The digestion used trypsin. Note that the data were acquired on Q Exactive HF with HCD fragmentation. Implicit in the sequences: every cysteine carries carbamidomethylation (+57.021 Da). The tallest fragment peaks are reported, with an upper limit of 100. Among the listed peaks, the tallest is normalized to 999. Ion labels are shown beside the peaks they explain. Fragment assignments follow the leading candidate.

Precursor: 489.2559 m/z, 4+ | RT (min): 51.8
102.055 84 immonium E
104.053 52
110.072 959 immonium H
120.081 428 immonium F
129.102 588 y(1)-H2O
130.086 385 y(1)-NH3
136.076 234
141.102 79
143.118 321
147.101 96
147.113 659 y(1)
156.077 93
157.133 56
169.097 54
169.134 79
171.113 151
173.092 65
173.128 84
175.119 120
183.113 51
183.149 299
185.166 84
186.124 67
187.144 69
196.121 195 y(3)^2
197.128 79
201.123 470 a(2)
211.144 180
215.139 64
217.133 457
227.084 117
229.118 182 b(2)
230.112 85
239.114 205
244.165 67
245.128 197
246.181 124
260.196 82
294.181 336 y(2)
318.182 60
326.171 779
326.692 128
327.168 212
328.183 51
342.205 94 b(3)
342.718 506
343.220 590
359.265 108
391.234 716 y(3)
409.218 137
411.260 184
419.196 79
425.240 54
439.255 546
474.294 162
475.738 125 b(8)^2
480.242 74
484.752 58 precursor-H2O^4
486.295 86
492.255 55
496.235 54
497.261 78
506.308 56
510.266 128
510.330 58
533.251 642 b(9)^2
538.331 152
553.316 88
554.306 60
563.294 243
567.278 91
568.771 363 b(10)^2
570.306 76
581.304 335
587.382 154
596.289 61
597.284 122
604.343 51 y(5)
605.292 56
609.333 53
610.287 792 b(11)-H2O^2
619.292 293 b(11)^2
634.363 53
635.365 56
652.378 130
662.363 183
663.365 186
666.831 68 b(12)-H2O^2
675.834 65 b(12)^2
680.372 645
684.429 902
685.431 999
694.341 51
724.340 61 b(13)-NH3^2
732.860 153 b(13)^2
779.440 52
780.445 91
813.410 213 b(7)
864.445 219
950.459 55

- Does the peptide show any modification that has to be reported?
  Modifications to report: none.

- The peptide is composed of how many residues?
  Residues: 17.

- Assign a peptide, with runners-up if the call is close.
  #1 DIIRDEAHDATLNVPFK - firm, 99%

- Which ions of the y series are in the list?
  y1, y2, y3 and y5.

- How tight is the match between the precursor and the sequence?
  The error is -0.6 ppm relative to the theoretical m/z of 489.2562.

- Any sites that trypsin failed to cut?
  1, located after R4.

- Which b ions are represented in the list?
  b2, b3, b7, b8, b9, b10, b11, b12 and b13.